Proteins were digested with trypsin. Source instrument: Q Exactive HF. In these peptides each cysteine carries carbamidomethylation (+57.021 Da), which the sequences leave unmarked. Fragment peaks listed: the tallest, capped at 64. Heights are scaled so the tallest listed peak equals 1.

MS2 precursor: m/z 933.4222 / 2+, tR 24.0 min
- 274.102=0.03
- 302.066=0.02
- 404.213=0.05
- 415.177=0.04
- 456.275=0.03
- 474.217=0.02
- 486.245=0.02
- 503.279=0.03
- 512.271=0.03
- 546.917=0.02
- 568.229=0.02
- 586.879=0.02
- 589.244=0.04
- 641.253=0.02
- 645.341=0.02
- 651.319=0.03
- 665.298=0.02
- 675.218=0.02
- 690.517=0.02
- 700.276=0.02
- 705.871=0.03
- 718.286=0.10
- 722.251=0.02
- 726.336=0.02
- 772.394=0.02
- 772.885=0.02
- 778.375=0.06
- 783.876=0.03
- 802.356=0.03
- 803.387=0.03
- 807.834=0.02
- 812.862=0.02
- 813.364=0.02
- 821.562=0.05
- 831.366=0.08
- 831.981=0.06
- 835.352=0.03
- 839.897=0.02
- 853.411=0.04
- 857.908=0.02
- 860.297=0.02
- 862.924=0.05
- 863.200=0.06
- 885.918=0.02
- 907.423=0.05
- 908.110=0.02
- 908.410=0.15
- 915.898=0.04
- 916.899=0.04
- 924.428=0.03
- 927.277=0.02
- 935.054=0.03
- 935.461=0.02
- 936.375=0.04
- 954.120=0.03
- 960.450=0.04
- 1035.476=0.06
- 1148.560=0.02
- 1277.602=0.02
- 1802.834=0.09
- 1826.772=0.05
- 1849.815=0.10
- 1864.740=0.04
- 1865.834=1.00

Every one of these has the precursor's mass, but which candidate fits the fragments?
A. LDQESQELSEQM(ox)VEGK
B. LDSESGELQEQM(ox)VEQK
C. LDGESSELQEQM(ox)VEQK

C, LDGESSELQEQM(ox)VEQK. b and y ions matched in the spectrum: 0 for A, 10 for B and 12 for C.

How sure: very strong, 99%
Fragment annotation: prec at 1865.834; b7 at 718.286; b8 at 831.366; y8 at 1035.476; y6 at 778.375; y3 at 404.213; y7 at 907.423; b6 at 589.244; b4 at 415.177; y4 at 503.279; b8-H2O at 813.364; y10 at 1277.602; b7-H2O at 700.276; y12^2 at 726.336; y9 at 1148.560